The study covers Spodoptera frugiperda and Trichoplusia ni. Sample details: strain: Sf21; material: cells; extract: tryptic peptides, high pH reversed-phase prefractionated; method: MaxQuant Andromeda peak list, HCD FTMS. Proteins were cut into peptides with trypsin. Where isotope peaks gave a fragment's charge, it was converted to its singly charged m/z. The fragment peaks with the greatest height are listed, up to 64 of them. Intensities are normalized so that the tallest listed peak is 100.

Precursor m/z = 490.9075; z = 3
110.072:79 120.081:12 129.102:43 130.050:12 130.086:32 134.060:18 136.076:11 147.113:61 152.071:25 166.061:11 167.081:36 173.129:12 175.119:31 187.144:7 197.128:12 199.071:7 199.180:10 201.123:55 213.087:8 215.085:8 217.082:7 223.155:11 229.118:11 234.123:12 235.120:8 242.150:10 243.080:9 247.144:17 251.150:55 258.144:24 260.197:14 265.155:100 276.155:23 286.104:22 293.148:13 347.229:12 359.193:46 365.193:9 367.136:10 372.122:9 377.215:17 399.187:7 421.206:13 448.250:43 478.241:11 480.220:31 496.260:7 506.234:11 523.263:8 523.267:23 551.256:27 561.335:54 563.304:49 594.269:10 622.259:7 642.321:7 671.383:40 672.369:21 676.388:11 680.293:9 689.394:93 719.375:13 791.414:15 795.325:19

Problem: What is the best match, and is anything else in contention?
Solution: {"LHNDAEDIDTSIK": "99%"}

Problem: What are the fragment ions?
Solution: {"imm H": 110.072, "y1": 147.113, "b2": 251.150, "y5": 563.304, "y1-H2O": 129.102, "y1-NH3": 130.086, "b4": 480.220, "b5": 551.256, "b7": 795.325, "y7": 791.414, "y2": 260.197, "y3": 347.229, "a2": 223.155, "y6": 676.388, "internal-HND": 367.136, "b3": 365.193, "b6": 680.293, "a5": 523.263}

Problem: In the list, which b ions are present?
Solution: b2, b3, b4, b5, b6 and b7.

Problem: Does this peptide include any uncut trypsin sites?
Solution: It has none.

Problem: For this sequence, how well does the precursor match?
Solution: That is an error of +0.6 ppm, since the calculated m/z is 490.9072.